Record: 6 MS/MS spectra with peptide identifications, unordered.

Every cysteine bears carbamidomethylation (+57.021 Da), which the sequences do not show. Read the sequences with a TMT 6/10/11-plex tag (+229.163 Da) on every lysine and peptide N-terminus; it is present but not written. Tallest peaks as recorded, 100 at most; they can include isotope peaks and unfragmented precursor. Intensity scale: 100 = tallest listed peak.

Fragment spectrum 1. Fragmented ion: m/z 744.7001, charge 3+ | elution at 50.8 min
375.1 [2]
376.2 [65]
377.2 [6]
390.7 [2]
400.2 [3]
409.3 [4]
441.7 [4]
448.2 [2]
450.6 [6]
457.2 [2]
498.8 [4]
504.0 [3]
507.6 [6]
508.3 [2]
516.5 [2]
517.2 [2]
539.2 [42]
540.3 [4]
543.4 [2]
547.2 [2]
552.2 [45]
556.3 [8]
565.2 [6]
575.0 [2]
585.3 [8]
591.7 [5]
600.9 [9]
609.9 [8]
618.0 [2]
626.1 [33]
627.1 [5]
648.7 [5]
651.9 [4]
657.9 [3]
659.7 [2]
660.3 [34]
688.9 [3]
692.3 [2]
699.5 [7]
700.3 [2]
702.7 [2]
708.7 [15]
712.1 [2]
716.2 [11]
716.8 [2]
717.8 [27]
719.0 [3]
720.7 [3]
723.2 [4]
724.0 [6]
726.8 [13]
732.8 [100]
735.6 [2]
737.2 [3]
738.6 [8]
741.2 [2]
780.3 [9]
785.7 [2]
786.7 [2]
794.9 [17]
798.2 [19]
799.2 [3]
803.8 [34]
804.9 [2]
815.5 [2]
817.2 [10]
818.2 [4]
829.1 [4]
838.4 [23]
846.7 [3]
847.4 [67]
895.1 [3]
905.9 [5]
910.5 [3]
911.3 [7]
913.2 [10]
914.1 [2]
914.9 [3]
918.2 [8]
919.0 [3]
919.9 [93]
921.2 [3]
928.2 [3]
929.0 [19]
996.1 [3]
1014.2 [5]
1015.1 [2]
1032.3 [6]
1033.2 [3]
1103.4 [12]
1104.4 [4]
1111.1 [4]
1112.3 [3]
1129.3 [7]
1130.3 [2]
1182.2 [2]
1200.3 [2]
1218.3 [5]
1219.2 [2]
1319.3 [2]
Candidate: GLGQMTTNADTDGDSYK 99%
Matched peaks:
376.2,y1
539.2,y2
626.1,y3
741.2,y4
798.2,y5
913.2,y6
1129.3,y8
565.2,y8(2+)
585.3,b4
716.2,b5
817.2,b6
918.2,b7
1032.3,b8
1103.4,b9
552.2,b9(2+)
1218.3,b10
609.9,b10(2+)
660.3,b11(2+)
717.8,b12(2+)
803.8,b14(2+)
847.4,b15(2+)
929.0,b16(2+)
723.2,y4-H2O
780.3,y5-H2O
556.3,y8-H2O(2+)
794.9,b14-H2O(2+)
838.4,b15-H2O(2+)
919.9,b16-H2O(2+)
600.9,y9(2+) or b10-H2O(2+)
708.7,b12-H2O(2+) or y11(2+)
738.6,parent-H2O(3+)
377.2,y1+i
540.3,y2+i
627.1,y3+i
818.2,b6+i
914.1,y6+i
919.0,b7+i
1033.2,b8+i
1104.4,b9+i
1130.3,y8+i
1219.2,b10+i

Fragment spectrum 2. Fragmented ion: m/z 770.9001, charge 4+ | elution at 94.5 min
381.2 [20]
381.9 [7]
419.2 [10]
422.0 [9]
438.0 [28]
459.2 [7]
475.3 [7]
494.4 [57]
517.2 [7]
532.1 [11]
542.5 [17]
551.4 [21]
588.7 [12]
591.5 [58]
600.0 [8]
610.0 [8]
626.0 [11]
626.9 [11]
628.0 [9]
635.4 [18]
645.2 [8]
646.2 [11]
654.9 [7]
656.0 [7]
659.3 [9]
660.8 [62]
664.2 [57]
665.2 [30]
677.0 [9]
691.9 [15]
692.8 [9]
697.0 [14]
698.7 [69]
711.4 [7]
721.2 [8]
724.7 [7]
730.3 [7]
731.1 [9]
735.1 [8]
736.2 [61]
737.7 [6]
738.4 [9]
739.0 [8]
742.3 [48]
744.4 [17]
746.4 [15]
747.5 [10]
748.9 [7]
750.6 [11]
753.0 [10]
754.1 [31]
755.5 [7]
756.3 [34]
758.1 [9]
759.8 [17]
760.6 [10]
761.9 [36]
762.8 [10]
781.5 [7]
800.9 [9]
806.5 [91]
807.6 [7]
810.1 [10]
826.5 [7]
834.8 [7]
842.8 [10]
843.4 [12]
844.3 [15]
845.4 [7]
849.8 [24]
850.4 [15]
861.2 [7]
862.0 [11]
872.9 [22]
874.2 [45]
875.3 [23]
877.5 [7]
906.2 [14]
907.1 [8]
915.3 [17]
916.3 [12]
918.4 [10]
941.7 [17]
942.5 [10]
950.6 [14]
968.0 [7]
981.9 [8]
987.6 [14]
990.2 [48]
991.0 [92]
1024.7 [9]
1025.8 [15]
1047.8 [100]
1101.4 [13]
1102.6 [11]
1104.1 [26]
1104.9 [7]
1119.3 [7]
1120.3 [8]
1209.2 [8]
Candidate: SLSFPILNPALSQSSQPS(ph)PPLPGSHGR 90%; SLSFPILNPALSQSSQPSPPLPGS(ph)HGR 10%
Matched peaks, taking the likeliest candidate:
610.0,y6
459.2,y9(2+)
742.3,y14(2+)
849.8,y16(2+)
906.2,y17(2+)
660.8,y19(3+)
1047.8,y20(2+)
1104.1,y21(2+)
736.2,y21(3+)
1209.2,y23(2+)
517.2,b3
664.2,b4
874.2,b6
987.6,b7
1101.4,b8
842.8,b14(2+)
950.6,b16(2+)
877.5,b15-H2O(2+)
698.7,y13(2+) or y20(3+)
806.5,y15(2+) or y23(3+)
990.2,y19(2+) or b17-H2O(2+)
746.4,parent-H3PO4(4+)
665.2,b4+i
875.3,b6+i
1102.6,b8+i

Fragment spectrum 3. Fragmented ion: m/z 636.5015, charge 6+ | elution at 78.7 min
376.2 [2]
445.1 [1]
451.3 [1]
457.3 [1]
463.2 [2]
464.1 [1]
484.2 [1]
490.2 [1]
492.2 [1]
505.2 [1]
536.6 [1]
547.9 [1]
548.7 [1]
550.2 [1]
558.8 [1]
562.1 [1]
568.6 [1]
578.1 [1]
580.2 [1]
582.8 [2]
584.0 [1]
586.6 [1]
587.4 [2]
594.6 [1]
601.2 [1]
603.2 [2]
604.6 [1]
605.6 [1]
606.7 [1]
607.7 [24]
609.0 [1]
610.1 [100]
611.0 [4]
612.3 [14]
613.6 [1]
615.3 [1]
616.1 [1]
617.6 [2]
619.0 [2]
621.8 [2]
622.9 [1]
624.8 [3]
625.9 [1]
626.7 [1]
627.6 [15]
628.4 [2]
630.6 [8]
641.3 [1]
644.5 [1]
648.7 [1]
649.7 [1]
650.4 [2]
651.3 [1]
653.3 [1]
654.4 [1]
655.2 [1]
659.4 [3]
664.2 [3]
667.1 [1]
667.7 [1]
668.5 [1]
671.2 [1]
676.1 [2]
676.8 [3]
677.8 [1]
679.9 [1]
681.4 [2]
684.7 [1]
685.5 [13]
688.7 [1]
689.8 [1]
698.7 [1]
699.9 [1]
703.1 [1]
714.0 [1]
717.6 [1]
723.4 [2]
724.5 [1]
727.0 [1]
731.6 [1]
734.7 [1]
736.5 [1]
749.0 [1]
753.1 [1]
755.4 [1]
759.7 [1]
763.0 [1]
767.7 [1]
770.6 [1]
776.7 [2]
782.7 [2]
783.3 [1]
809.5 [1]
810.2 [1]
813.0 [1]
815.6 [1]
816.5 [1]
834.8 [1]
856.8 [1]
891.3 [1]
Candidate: KGDVVHCWYTGTLPDGTVFDTNIQTSSK 90%
Matched peaks:
612.3,y9(2+)
685.5,y10(2+)
587.4,b1
627.6,b2-NH3 or b7(2+)

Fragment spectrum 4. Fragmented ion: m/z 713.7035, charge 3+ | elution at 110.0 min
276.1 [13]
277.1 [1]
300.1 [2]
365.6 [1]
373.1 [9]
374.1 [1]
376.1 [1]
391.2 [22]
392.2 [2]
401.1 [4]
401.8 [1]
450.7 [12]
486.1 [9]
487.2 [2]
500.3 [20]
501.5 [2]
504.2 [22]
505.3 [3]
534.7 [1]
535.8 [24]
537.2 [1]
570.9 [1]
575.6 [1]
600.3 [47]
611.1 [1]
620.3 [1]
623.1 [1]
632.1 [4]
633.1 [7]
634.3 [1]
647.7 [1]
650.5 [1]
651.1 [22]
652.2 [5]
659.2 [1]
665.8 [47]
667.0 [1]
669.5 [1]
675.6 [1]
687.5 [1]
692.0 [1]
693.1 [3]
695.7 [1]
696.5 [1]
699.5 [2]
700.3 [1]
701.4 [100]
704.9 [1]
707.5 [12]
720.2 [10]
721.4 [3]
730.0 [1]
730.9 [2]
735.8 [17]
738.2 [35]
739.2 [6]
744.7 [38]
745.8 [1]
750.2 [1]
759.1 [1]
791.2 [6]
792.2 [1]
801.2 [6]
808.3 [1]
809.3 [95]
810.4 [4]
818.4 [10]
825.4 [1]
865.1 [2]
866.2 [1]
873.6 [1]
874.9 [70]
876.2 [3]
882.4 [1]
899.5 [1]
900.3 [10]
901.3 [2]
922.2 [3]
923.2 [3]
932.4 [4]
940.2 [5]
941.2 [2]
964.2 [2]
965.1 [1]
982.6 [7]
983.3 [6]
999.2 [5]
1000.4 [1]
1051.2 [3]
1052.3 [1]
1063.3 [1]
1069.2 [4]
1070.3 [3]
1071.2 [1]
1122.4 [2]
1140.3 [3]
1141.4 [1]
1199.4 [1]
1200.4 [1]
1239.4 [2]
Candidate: DGVSAAAVVAEMASFLDTR 99%
Matched peaks:
276.1,y2
391.2,y3
504.2,y4
651.1,y5
738.2,y6
809.3,y7
940.2,y8
1069.2,y9
1140.3,y10
801.2,b7
900.3,b8
450.7,b8(2+)
500.3,b9(2+)
600.3,b11(2+)
665.8,b12(2+)
701.4,b13(2+)
744.7,b14(2+)
818.4,b15(2+)
874.9,b16(2+)
932.4,b17(2+)
373.1,y3-H2O
486.1,y4-H2O
633.1,y5-H2O
720.2,y6-H2O
791.2,y7-H2O
1122.4,y10-H2O
735.8,b14-H2O(2+)
707.5,parent-H2O(3+)
374.1,y3-H2O+i
392.2,y3+i
505.3,y4+i
634.3,y5-H2O+i
652.2,y5+i
739.2,y6+i
792.2,y7-H2O+i
810.4,y7+i
901.3,b8+i
941.2,y8+i
1070.3,y9+i
1141.4,y10+i

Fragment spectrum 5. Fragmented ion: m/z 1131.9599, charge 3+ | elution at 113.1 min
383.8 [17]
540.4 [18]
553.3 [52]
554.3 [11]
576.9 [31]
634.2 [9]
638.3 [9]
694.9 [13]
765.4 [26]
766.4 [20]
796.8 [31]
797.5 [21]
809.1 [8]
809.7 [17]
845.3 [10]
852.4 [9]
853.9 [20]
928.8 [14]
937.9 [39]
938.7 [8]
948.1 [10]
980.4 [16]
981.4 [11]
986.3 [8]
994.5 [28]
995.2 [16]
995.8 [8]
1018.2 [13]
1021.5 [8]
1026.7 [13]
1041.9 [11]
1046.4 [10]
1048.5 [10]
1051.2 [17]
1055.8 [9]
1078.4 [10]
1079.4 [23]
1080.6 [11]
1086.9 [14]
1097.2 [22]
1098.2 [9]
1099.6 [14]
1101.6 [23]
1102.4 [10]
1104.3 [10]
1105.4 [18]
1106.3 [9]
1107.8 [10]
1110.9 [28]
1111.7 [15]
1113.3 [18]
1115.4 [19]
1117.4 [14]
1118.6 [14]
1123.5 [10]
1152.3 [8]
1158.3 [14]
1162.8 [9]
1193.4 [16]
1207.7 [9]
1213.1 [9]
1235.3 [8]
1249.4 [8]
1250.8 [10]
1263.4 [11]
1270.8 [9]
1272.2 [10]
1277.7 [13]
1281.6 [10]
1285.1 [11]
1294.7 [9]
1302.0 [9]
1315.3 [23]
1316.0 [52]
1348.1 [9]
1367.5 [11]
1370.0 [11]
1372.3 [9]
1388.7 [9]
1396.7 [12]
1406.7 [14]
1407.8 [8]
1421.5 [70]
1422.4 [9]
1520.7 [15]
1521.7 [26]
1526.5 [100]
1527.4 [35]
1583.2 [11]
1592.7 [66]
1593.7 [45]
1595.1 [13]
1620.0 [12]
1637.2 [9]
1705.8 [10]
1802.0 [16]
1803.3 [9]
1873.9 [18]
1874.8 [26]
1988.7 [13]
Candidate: LPIPDSQVLTINPALPVEDAAEDYARK 99%
Matched peaks:
766.4,y4
383.8,y4(2+)
576.9,y8(2+)
634.2,y9(2+)
1592.7,y12
796.8,y12(2+)
1705.8,y13
853.9,y13(2+)
1873.9,y15
937.9,y15(2+)
994.5,y16(2+)
1051.2,y17(2+)
1101.6,y18(2+)
1158.3,y19(2+)
1207.7,y20(2+)
1272.2,y21(2+)
1315.3,y22(2+)
1421.5,y24(2+)
1526.5,y26(2+)
553.3,b3
765.4,b5
852.4,b6
980.4,b7
1406.7,b11
809.7,b13(2+)
1802.0,b15
554.3,b3+i
981.4,b7+i
1407.8,b11+i
1593.7,y12+i
1874.8,y15+i

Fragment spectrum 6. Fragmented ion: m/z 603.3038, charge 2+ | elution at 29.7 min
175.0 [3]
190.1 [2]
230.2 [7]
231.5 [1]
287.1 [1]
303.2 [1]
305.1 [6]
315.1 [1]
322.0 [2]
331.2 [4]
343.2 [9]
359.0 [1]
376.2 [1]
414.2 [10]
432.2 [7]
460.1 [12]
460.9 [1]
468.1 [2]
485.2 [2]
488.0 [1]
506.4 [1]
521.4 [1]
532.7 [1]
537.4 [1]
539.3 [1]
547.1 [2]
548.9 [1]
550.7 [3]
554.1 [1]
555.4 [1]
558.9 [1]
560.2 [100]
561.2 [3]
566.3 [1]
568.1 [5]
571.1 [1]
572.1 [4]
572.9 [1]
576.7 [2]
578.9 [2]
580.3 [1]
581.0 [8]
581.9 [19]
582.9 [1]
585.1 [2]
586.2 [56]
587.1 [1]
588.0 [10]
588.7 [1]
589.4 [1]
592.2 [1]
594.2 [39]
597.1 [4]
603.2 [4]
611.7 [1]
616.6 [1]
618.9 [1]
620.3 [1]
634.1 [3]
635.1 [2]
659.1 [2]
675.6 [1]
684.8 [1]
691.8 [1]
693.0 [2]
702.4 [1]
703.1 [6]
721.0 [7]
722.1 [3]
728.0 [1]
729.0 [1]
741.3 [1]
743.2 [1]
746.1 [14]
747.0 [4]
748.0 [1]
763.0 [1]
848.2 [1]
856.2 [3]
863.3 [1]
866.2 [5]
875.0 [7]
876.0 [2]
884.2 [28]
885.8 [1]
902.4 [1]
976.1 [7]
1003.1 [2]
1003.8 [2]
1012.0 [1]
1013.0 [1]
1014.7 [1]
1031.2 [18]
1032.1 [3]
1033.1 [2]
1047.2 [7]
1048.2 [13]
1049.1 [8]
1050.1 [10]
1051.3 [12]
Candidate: TESSSYFR 99%
Matched peaks:
175.0,y1
572.1,y4
659.1,y5
746.1,y6
460.1,b2
547.1,b3
634.1,b4
721.0,b5
884.2,b6
1031.2,b7
703.1,b5-H2O
866.2,b6-H2O
856.2,a6
594.2,parent-H2O(2+)
460.9,b2+i
572.9,y4+i
722.1,b5+i
747.0,y6+i
1032.1,b7+i

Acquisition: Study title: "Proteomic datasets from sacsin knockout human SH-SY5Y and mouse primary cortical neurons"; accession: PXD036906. Derived from Mus musculus. The enzyme used for digestion was trypsin. Fragmentation used: CID. Fragment masses are of low resolution, good to about 0.5 m/z.